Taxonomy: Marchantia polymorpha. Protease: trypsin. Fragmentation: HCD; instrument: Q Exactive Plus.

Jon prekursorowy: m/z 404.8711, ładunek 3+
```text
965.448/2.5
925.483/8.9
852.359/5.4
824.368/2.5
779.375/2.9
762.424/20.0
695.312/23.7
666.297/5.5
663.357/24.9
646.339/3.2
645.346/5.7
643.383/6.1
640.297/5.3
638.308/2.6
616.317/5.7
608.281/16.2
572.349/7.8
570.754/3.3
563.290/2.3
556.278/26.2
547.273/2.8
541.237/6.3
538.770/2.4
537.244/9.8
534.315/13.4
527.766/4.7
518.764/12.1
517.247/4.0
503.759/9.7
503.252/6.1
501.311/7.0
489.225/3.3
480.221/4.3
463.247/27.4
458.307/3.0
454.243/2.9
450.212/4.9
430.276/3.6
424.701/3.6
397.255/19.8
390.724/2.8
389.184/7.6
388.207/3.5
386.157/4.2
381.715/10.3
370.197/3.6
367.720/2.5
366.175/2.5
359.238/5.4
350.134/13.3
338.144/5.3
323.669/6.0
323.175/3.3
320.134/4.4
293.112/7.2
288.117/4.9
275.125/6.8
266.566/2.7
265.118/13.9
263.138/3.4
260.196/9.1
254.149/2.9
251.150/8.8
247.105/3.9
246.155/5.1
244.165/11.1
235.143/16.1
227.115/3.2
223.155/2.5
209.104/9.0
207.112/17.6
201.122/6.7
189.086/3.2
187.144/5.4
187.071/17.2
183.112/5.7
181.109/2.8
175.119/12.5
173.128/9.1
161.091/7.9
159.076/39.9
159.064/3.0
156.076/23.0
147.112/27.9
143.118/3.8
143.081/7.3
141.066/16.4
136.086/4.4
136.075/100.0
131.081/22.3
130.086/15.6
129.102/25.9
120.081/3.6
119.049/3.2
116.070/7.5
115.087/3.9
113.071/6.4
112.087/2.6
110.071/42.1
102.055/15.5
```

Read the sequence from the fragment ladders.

For the precursor at m/z 404.8711 in charge state 3+, the neutral mass is 1211.591 Da.

Reading the y ions from the C-terminus, with water plus a proton (19.018) as the start:
y1 147.112: +128.094 = K
y2 260.196: +113.084 = L/I
y3 397.255: +137.059 = H
y4 534.315: +137.060 = H
y5 663.357: +129.042 = E
y6 762.424: +99.067 = V
y7 925.483: +163.059 = Y
MH+ exceeds the last y ion by 287.12, corresponding to a gap consistent with T + W

b ions read from the N-terminal end; the starting point is a proton (1.007):
b2 159.076: +158.069 = a gap consistent with A + S, or G + T
b3 288.117: +129.041 = E

Reading, N- to C-terminus: <158.069>EYVEHHLK (unresolved stretches are given as masses). L = Leu or Ile.

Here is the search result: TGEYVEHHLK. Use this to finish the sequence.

158.069 = TG (calculated 158.069)
Its calculated mass is 1211.593 Da, and the precursor gives 1211.591.

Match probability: 99%
Annotated peaks: 147.112 y1, 260.196 y2, 397.255 y3, 534.315 y4, 663.357 y5, 762.424 y6, 381.715 y6++, 925.483 y7, 463.247 y7++, 527.766 y8++, 556.278 y9++, 159.076 b2, 288.117 b3, 129.102 y1-H2O, 130.086 y1-NH3, 645.346 y5-H2O, 323.175 y5-H2O++, 323.669 y5-NH3++, 454.243 y7-H2O++, 518.764 y8-H2O++, 547.273 y9-H2O++, 141.066 b2-H2O, 131.081 a2, 187.071 internal-GE, 223.155 internal-HL-CO, 235.143 internal-YV-CO, 251.150 internal-HL, 263.138 internal-YV, 265.118 internal-EY-CO, 275.125 internal-HH, 293.112 internal-EY, 350.134 internal-GEY, 366.175 internal-VEH, 388.207 internal-HHL, 517.247 internal-EHHL, 102.055 imm(E), 110.071 imm(H), 136.075 imm(Y)